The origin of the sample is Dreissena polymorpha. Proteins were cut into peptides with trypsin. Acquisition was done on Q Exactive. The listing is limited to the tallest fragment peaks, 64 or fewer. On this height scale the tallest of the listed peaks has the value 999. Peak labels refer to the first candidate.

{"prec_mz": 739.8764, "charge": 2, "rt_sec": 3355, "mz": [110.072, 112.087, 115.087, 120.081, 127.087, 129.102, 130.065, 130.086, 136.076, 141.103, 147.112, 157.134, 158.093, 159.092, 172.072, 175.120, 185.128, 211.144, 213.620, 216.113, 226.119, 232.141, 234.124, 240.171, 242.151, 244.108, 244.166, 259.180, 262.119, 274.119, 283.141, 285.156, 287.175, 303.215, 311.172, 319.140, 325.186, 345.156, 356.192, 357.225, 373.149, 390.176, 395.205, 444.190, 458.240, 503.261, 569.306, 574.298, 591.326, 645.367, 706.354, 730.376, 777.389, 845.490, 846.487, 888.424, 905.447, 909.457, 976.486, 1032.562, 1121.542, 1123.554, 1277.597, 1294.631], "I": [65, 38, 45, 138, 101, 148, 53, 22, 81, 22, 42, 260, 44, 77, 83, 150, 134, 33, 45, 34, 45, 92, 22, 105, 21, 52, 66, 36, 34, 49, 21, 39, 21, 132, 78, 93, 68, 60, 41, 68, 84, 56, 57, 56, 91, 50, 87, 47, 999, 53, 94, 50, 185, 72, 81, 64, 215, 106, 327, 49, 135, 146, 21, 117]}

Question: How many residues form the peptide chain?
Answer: 14 residues long.

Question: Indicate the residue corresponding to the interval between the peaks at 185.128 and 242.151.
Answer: Subtraction gives 57.023, which matches the residue mass of glycine (G) (57.021).

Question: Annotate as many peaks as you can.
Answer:
* 175.120 = y1+ +R
* 232.141 = y2+ +G
* 395.205 = y3+ +Y
* 591.326 = y5+ +PV
* 706.354 = y6+ +D
* 777.389 = y7+ +A
* 905.447 = y8+ +Q
* 976.486 = y9+ +A
* 1123.554 = y10+ +F
* 1294.631 = y12+ +GN
* 185.128 = b2+ +AI
* 242.151 = b3+ +G
* 356.192 = b4+ +N
* 503.261 = b5+ +F
* 574.298 = b6+ +A
* 888.424 = b9+ +QAD
* 158.093 = y1-NH3+
* 1277.597 = y12-NH3+
* 157.134 = a2+
* 172.072 = internal-GN
* 234.124 = internal-NF-CO
* 262.119 = internal-NF
* 285.156 = internal-IGN
* 319.140 = internal-GNF
* 390.176 = internal-GNFA
* 112.087 = Imm-R-NH3
* 120.081 = Imm-F
* 136.076 = Imm-Y

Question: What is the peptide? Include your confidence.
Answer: AIGNFAQADPVYGR
Reliability: confident

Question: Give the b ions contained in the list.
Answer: b2, b3, b4, b5, b6 and b9.